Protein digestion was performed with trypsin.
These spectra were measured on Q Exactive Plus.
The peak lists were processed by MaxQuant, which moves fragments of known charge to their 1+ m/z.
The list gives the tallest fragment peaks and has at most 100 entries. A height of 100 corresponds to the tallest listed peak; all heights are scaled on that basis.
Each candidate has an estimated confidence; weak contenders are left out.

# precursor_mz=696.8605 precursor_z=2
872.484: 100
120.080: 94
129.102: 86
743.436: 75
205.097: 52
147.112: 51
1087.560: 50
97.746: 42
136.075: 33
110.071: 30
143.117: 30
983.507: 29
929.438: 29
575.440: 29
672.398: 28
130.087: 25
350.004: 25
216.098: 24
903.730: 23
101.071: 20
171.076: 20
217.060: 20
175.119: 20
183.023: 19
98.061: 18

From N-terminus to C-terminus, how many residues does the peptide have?
It contains 13 residues.

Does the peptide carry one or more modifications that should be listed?
No, there is none to report.

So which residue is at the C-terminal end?
Lysine, written K.

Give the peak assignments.
101.071 -> Q immonium, 120.080 -> F immonium, 129.102 -> y1-H2O, 130.087 -> y1-NH3, 147.112 -> y1, 205.097 -> b2, 216.098 -> int(SQ), 672.398 -> y6, 743.436 -> y7, 872.484 -> y8, 983.507 -> y9-NH3, 1087.560 -> y10

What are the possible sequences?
{"FGTSQEAANNILK": "confident, 99%"}

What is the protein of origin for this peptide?
Beta-hexosaminidase bacterial type N-terminal domain-containing protein (BKM63_19715, A0A1J7C3B2), residues 495 to 507.

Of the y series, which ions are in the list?
y1, y6, y7, y8 and y10.

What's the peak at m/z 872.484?
m/z 872.484 is identified as y8, representing the last 8 residues (EAANNILK), charge 1+.

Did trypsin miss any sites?
Missed sites: 0.